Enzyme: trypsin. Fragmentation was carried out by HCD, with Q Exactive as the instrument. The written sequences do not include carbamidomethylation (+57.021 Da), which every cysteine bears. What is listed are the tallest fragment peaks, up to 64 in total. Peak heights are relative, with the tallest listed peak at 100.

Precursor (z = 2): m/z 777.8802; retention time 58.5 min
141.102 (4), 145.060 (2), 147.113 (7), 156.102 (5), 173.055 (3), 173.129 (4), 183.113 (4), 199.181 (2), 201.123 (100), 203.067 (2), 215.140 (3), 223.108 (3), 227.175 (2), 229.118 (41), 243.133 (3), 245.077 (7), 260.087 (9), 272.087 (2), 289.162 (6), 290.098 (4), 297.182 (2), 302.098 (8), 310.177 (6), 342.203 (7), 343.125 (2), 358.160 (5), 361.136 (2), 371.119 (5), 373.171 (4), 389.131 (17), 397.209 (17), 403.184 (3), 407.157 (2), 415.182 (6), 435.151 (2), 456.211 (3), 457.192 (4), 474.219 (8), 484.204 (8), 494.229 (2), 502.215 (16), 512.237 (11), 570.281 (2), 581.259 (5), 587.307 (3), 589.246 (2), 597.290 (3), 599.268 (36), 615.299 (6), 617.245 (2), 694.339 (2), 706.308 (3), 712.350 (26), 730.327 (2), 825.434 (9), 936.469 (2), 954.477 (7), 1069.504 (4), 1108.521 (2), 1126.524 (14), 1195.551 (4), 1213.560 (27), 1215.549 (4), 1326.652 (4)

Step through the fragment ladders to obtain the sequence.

The precursor, m/z 777.8802 with charge state 2+, has neutral mass 1553.746 Da.

y series, C-terminal end first, starting from the mass of water plus a proton (19.018):
y1 147.113: +128.095 = K
y2 310.177: +163.064 = Y
y3 397.209: +87.032 = S
y4 512.237: +115.028 = D
y5 599.268: +87.031 = S
y6 712.350: +113.082 = L/I
y7 825.434: +113.084 = L/I
y8 954.477: +129.043 = E
y9 1069.504: +115.027 = D
y10 1126.524: +57.020 = G
y11 1213.560: +87.036 = S
y12 1326.652: +113.092 = L/I
MH+ - last y ion: 228.10 = possibly D + L/I, or E + V, or M + P, or N + N

Stepping through the b ions from the N-terminus, beginning from a proton (1.007):
b2 229.118: +228.111 = possibly D + L/I, or E + V, or M + P
b3 342.203: +113.085 = L/I
b(n) 730.327: +388.124 = a gap, left open

Together the steps give [228.111]LSGDELLSDSYK, with each open stretch written as its mass. Any L could be I.

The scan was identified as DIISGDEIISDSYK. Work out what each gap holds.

DI accounts for the 228.111 gap (calc. 228.111).
Whole peptide: calculated 1553.746 Da, measured 1553.746.

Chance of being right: 0.99
Matched peaks: {"147.113": "y1", "310.177": "y2", "397.209": "y3", "512.237": "y4", "599.268": "y5", "712.350": "y6", "825.434": "y7", "954.477": "y8", "1069.504": "y9", "1126.524": "y10", "1213.560": "y11", "1326.652": "y12", "229.118": "b2", "342.203": "b3", "730.327": "b7", "494.229": "y4-H2O", "581.259": "y5-H2O", "694.339": "y6-H2O", "936.469": "y8-H2O", "1108.521": "y10-H2O", "1195.551": "y11-H2O", "201.123": "a2", "145.060": "SG internal", "173.055": "GD internal", "199.181": "II-CO internal", "203.067": "SD internal", "215.140": "EI-CO internal", "227.175": "II internal", "243.133": "EI internal", "245.077": "DE internal", "260.087": "SGD internal", "272.087": "SDS-H2O internal", "290.098": "SDS internal", "302.098": "GDE internal", "358.160": "DEI internal", "373.171": "ISGD internal", "389.131": "SGDE internal", "403.184": "ISDS internal", "415.182": "GDEI internal"}